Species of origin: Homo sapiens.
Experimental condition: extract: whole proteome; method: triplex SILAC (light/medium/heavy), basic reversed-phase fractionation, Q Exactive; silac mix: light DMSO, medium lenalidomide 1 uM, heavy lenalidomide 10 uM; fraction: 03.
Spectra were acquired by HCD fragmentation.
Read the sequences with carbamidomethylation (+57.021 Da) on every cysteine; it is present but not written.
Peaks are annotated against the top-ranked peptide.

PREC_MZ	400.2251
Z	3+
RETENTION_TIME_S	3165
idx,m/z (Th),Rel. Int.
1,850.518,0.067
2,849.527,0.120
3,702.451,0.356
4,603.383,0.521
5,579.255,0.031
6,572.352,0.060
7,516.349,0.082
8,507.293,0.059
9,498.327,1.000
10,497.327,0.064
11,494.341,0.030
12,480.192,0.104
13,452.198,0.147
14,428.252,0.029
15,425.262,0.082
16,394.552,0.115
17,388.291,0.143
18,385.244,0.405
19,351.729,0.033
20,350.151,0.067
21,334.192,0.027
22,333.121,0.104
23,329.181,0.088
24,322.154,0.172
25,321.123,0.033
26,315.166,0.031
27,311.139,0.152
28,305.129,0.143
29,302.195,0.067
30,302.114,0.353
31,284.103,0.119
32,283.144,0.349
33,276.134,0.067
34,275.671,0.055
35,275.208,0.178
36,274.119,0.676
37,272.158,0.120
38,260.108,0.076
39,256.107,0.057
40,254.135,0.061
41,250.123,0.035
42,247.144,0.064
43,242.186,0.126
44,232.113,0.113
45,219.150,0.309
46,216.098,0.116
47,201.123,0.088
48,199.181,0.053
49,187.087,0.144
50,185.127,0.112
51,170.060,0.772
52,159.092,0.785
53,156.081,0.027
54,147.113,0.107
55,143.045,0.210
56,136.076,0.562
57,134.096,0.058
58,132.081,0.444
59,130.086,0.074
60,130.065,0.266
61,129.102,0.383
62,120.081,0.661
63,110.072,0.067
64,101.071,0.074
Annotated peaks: y1 +K = 147.113, y2 +K = 275.208, y3 +L = 388.291, y4 +Q = 516.349, y5 +S = 603.383, y5^2 = 302.195, y6 +V = 702.451, y6^2 = 351.729, y7 +F = 849.527, y7^2 = 425.262, b2 +WY = 350.151, y1-H2O = 129.102, y1-NH3 = 130.086, a2 = 322.154, parent-NH3^3 = 394.552, VSQ internal = 315.166, SQL internal = 329.181, VSQL internal = 428.252, Q immonium = 101.071, F immonium = 120.081, Y immonium = 136.076, W immonium = 159.092
Assignment: WYFVSQLKK
Probability: 99%
Calculated monoisotopic mass: 1197.6546 Da
Error: -1.0 ppm
Bonds covered: 7 of 8
Source protein: Large ribosomal subunit protein eL20 (RPL18A, Q02543)
Measured neutral mass: 1197.653 Da